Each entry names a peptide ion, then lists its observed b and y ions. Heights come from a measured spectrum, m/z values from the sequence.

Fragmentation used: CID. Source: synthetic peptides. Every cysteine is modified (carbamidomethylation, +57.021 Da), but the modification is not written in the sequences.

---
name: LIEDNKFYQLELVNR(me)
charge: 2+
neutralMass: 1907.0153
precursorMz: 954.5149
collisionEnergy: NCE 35
mass_to_charge: [303.178, 356.218, 402.246, 471.245, 515.330, 585.288, 598.327, 632.832, 644.373, 662.375, 697.354, 713.383, 719.396, 753.896, 757.457, 776.910, 803.430, 841.431, 860.451, 885.515, 897.973, 1023.515, 1048.579, 1151.573, 1195.647, 1264.657, 1323.742, 1393.700, 1437.785, 1506.784, 1552.812, 1605.852, 1681.854, 1719.895]
int: [40, 20, 50, 20, 190, 40, 50, 10, 210, 40, 20, 70, 360, 10, 300, 140, 10, 260, 250, 340, 80, 110, 869, 110, 999, 60, 140, 90, 110, 50, 40, 80, 40, 40]
ion: ["y2", "b3", "y3", "b4", "y4", "b5", "y9^2", "b10^2", "y5", "y10^2", "b11^2", "b6", "y11^2", "b12^2", "y6", "y12^2", "b13^2", "y13^2", "b7", "y7", "y14^2", "b8", "y8", "b9", "y9", "b10", "y10", "b11", "y11", "b12", "y12", "b13", "y13", "b14"]

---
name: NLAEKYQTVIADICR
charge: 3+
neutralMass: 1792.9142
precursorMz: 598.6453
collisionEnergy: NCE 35
mass_to_charge: [175.119, 228.134, 299.171, 317.652, 335.150, 360.190, 374.195, 423.729, 424.219, 428.214, 448.234, 474.253, 474.743, 524.277, 538.282, 556.309, 563.261, 580.819, 616.338, 619.814, 634.298, 673.851, 683.861, 719.372, 730.393, 747.382, 748.382, 783.901, 810.409, 840.443, 846.450, 847.431, 947.498, 948.479, 1047.547]
int: [10, 20, 20, 20, 80, 20, 210, 140, 150, 30, 140, 60, 120, 669, 50, 140, 689, 899, 250, 50, 859, 200, 110, 150, 110, 999, 310, 140, 60, 90, 140, 220, 110, 120, 120]
ion: ["y1", "b2", "b3", "y5^2", "y2", "b6^2", "y6^2", "y7^2", "b7^2", "b4", "y3", "y8^2", "b8^2", "b9^2", "y9^2", "b5", "y4", "b10^2", "b11^2", "y10^2", "y5", "b12^2", "y11^2", "b6", "b13^2", "y6", "y12^2", "y13^2", "b14^2", "y14^2", "y7", "b7", "y8", "b8", "b9"]

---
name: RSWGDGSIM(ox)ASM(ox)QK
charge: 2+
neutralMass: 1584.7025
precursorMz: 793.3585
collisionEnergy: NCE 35
mass_to_charge: [275.171, 422.207, 430.220, 487.241, 509.239, 578.752, 580.276, 602.268, 659.290, 715.308, 720.306, 727.311, 746.322, 859.406, 984.449, 1006.441, 1077.478, 1164.510, 1311.546, 1439.604]
int: [28, 28, 28, 28, 55, 55, 111, 999, 28, 28, 166, 111, 111, 139, 583, 139, 139, 83, 111, 55]
ion: ["y2", "y3", "b3", "b4", "y4", "y11^2", "y5", "b5", "b6", "y13^2", "b13^2", "y6", "b7", "b8", "y9", "b9", "b10", "b11", "b12", "b13"]

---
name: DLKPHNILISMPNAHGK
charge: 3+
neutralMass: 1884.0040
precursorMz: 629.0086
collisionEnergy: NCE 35
mass_to_charge: [204.134, 227.637, 229.118, 296.166, 312.167, 341.193, 353.188, 357.213, 377.687, 409.730, 412.230, 421.203, 454.266, 466.272, 477.745, 522.814, 526.273, 534.287, 566.330, 591.325, 623.326, 647.850, 705.368, 716.380, 737.398, 754.366, 764.906, 772.916, 818.452, 828.954, 841.398, 869.956, 885.496, 931.536, 954.483, 1044.620, 1067.567, 1131.652, 1262.693]
int: [24, 122, 97, 37, 110, 73, 268, 61, 49, 268, 122, 97, 61, 536, 171, 548, 256, 134, 439, 889, 695, 49, 207, 85, 219, 219, 999, 49, 183, 97, 999, 61, 37, 219, 426, 73, 171, 37, 24]
ion: ["y2", "b4^2", "b2", "b5^2", "y6^2", "y3", "b6^2", "b3", "y7^2", "b7^2", "y4", "y8^2", "b4", "b8^2", "y9^2", "b9^2", "y5", "y10^2", "b10^2", "b5", "y6", "y12^2", "b6", "y13^2", "b13^2", "y7", "y14^2", "b14^2", "b7", "y15^2", "y8", "b16^2", "y16^2", "b8", "y9", "b9", "y10", "b10", "b11"]

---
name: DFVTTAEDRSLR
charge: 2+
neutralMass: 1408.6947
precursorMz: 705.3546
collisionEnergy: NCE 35
mass_to_charge: [263.103, 362.171, 375.235, 463.219, 474.249, 518.241, 524.773, 531.336, 574.307, 635.304, 646.363, 647.841, 764.346, 879.373, 1035.474, 1048.538, 1122.506, 1235.590]
int: [60, 30, 100, 20, 20, 30, 30, 290, 20, 20, 40, 999, 20, 20, 20, 10, 10, 60]
ion: ["b2", "b3", "y3", "b4", "y8^2", "b9^2", "y9^2", "y4", "y10^2", "b6", "y5", "y11^2", "b7", "b8", "b9", "y9", "b10", "b11"]

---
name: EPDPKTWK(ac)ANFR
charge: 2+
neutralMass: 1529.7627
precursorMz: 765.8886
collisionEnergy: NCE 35
mass_to_charge: [507.267, 595.327, 652.841, 677.373, 701.367, 863.452, 964.500, 1189.648]
int: [20, 999, 40, 20, 150, 30, 60, 40]
ion: ["y4", "y9^2", "y10^2", "y5", "y11^2", "y6", "y7", "y9"]

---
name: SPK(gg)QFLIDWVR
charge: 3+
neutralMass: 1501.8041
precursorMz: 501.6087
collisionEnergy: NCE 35
mass_to_charge: [175.119, 274.187, 288.150, 344.692, 351.682, 401.235, 408.224, 427.230, 460.267, 464.766, 474.769, 522.280, 538.798, 555.289, 575.294, 615.319, 659.867, 664.854, 688.378, 702.357, 708.393, 801.462, 815.441, 928.525]
int: [20, 70, 40, 250, 50, 50, 589, 40, 280, 519, 50, 220, 10, 70, 999, 60, 40, 40, 779, 120, 10, 40, 280, 20]
ion: ["y1", "y2", "y4^2", "y5^2", "b5^2", "y6^2", "b6^2", "b3", "y3", "b7^2", "y7^2", "b8^2", "y8^2", "b4", "y4", "b9^2", "y9^2", "b10^2", "y5", "b5", "y10^2", "y6", "b6", "b7"]

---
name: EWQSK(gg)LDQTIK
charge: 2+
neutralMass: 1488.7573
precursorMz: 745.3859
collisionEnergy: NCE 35
mass_to_charge: [260.197, 316.129, 359.211, 361.245, 387.182, 443.725, 444.188, 480.280, 489.303, 501.238, 523.796, 531.220, 565.267, 587.825, 604.330, 615.791, 672.333, 680.865, 717.414, 773.358, 886.442, 959.552, 1001.469, 1046.584, 1129.527, 1174.643, 1230.575, 1343.659]
int: [80, 60, 10, 240, 20, 100, 70, 40, 480, 20, 90, 40, 30, 350, 779, 60, 70, 240, 999, 110, 130, 250, 220, 859, 110, 140, 40, 180]
ion: ["y2", "b2", "y6^2", "y3", "b5^2", "b6^2", "b3", "y7^2", "y4", "b7^2", "y8^2", "b4", "b8^2", "y9^2", "y5", "b9^2", "b10^2", "y10^2", "y6", "b5", "b6", "y7", "b7", "y8", "b8", "y9", "b9", "b10"]

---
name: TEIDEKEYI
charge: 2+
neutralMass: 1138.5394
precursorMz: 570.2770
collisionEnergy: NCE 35
mass_to_charge: [231.098, 295.165, 344.182, 358.677, 424.208, 455.232, 459.209, 504.730, 519.753, 552.303, 588.251, 681.345, 716.346, 796.372, 845.389, 909.456, 1008.452]
int: [509, 120, 110, 10, 20, 80, 60, 290, 20, 250, 60, 120, 30, 450, 240, 999, 450]
ion: ["b2", "y2", "b3", "b6^2", "y3", "y7^2", "b4", "b8^2", "y8^2", "y4", "b5", "y5", "b6", "y6", "b7", "y7", "b8"]

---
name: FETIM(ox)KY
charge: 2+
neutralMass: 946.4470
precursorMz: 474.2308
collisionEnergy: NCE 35
mass_to_charge: [182.081, 277.118, 310.176, 336.175, 378.166, 383.694, 400.697, 457.212, 491.250, 570.296, 638.285, 671.343, 766.380, 800.386]
int: [160, 460, 80, 10, 80, 60, 10, 200, 20, 130, 40, 999, 120, 60]
ion: ["y1", "b2", "y2", "y5^2", "b3", "b6^2", "y6^2", "y3", "b4", "y4", "b5", "y5", "b6", "y6"]

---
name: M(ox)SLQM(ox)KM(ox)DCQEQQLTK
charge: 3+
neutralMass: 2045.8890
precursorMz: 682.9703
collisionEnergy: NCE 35
mass_to_charge: [235.075, 248.160, 348.159, 361.245, 373.706, 476.217, 489.303, 507.209, 517.750, 575.264, 587.224, 617.362, 623.253, 648.782, 651.253, 712.829, 715.775, 746.404, 751.348, 779.804, 786.347, 843.833, 850.376, 874.463, 898.383, 900.375, 906.918, 950.899, 1013.410, 1034.494, 1149.521]
int: [130, 217, 261, 174, 43, 130, 217, 304, 217, 130, 348, 348, 130, 130, 825, 434, 304, 608, 87, 304, 782, 261, 999, 521, 130, 521, 956, 565, 87, 217, 130]
ion: ["b2", "y2", "b3", "y3", "y6^2", "b4", "y4", "b8^2", "y8^2", "y9^2", "b9^2", "y5", "b5", "y10^2", "b10^2", "y11^2", "b11^2", "y6", "b6", "b12^2", "y12^2", "b13^2", "y13^2", "y7", "b7", "b14^2", "y14^2", "b15^2", "b8", "y8", "y9"]

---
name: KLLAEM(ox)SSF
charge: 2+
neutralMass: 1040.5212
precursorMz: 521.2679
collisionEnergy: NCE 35
mass_to_charge: [166.086, 242.186, 253.118, 340.150, 351.696, 355.270, 426.307, 438.728, 487.186, 555.350, 616.228, 687.265, 702.385, 789.417, 800.349, 876.450]
int: [330, 70, 130, 110, 20, 370, 330, 240, 320, 360, 200, 390, 240, 250, 120, 999]
ion: ["y1", "b2", "y2", "y3", "b6^2", "b3", "b4", "b8^2", "y4", "b5", "y5", "y6", "b6", "b7", "y7", "b8"]

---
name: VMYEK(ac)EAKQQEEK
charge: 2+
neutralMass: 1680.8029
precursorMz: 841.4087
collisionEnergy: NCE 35
mass_to_charge: [276.155, 394.180, 395.209, 405.198, 430.727, 495.249, 511.255, 523.222, 533.257, 575.284, 580.301, 639.313, 644.823, 661.315, 693.328, 703.835, 726.354, 768.356, 789.410, 791.875, 822.370, 860.447, 893.407, 989.490, 1021.502, 1149.561, 1159.595, 1277.620, 1288.638, 1406.662, 1451.701, 1535.705]
int: [130, 50, 10, 50, 20, 10, 30, 70, 120, 20, 170, 20, 300, 280, 130, 20, 999, 30, 380, 230, 170, 340, 200, 460, 130, 200, 370, 150, 110, 300, 160, 190]
ion: ["y2", "b3", "y6^2", "y3", "y7^2", "y8^2", "b8^2", "b4", "y4", "b9^2", "y9^2", "b10^2", "y10^2", "y5", "b5", "b11^2", "y11^2", "b12^2", "y6", "y12^2", "b6", "y7", "b7", "y8", "b8", "b9", "y9", "b10", "y10", "b11", "y11", "b12"]

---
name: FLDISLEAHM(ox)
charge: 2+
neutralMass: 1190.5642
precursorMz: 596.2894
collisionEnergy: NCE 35
mass_to_charge: [261.160, 303.112, 374.149, 376.187, 466.213, 489.271, 503.192, 513.766, 522.755, 576.303, 616.276, 689.387, 703.308, 816.392, 818.429, 889.467, 931.419, 1026.526, 1044.503]
int: [250, 80, 150, 519, 30, 270, 330, 60, 50, 150, 320, 140, 999, 250, 90, 50, 889, 80, 20]
ion: ["b2", "y2", "y3", "b3", "y8^2", "b4", "y4", "b9^2", "y9^2", "b5", "y5", "b6", "y6", "y7", "b7", "b8", "y8", "b9", "y9"]